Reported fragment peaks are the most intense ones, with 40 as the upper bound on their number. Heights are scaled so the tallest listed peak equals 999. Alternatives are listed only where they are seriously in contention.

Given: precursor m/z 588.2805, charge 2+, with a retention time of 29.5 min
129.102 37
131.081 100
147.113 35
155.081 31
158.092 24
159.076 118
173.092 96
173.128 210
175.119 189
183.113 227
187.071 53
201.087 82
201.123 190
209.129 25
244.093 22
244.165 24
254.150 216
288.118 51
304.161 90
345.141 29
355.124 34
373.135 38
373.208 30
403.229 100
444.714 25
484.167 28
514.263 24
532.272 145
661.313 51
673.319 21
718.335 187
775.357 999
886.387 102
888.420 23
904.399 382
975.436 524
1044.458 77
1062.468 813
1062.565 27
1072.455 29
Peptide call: ISAEGGEQ[Deamidated]VER
ID confidence: near certain
PTMs: deamidation on Q8
Theoretical neutral mass: 1174.5466 Da
Intensity explained: 94%
Bond coverage: 10 of 10
Protein: Apolipoprotein L2 (APOL2, Q9BQE5)
Protein positions: 249-259
Taxon: Homo sapiens
Ion assignments:
y7	775.357
y10	1062.468
y9	975.436
y8	904.399
b2-H2O	183.113
b3-H2O	254.150
a2	173.128
b2	201.123
y1	175.119
y6	718.335
y4	532.272
internal SA	159.076
y8-H2O	886.387
y3	403.229
internal SA-CO	131.081
internal AE-CO	173.092
y2	304.161
internal AE	201.087
y10-H2O	1044.458
internal EG	187.071
internal SAE	288.118
y5	661.313
internal EGGE	373.135
internal SAEG	345.141
a3	244.165
y1-NH3	158.092
y4-H2O	514.263
internal EGG	244.093

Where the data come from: Organism(s): Homo sapiens. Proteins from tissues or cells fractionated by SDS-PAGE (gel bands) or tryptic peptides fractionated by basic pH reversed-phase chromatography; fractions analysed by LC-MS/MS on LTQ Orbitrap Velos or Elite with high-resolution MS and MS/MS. Recorded for this sample: clinical group: histologically normal; time: adult; material: gallbladder; extract: basic reversed-phase peptide fractionation; method: basic reversed-phase fractionation, LTQ Orbitrap Elite; fraction: 09. Digestion protease: trypsin. How were the ions fragmented? By HCD.